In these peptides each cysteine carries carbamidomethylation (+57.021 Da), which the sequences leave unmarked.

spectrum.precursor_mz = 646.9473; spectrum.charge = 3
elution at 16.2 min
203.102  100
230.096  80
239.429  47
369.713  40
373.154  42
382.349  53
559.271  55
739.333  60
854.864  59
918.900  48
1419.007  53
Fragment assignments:
- y3^2 +EEK, 203.10
- y5 +PG, 559.27
- y13^2, 739.33
- y15^2 +AC, 854.86
Matches:
  TEACSEDQETKTPGEEK, probability 90%
Modified residues: only the fixed ones
Precursor error: +2.1 ppm
Intensity explained: 43%
Bond coverage: 4 of 16
Taxon: Toxoplasma gondii

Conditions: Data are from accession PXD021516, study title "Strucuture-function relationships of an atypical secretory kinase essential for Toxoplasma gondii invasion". Sample source (organism): Toxoplasma gondii GT1. The protein sample was treated with trypsin for digestion. Instrument = Q Exactive Plus.